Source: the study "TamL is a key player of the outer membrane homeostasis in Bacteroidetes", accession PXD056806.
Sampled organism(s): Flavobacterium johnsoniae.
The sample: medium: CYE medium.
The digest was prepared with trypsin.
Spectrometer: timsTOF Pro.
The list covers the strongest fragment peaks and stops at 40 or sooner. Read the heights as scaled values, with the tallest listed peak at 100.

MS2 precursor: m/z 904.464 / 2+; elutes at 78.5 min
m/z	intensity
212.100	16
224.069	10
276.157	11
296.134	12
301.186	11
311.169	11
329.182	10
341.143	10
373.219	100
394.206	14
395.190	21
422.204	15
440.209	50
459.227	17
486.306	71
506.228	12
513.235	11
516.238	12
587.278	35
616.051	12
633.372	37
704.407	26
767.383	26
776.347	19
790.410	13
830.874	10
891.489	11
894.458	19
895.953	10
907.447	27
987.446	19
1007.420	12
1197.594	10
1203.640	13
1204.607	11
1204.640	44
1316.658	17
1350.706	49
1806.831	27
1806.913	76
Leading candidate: GATVEFGDDIVAFIPTR (0.90)
Modifications: none
Backbone bonds with an ion: 7 of 16
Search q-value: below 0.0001
Residues whose order the peaks leave open: G1-V4, G7-V11, P15-R17
Assignments: 373.219 y3, 486.306 y4, 633.372 y5, 704.407 y6, 1203.640 y11, 1350.706 y12, 329.182 b4, 311.169 b4-H2O, 440.209 b5-H2O, 587.278 b6-H2O, 987.446 b10-H2O, 301.186 a4, 895.953 precursor-NH3²⁺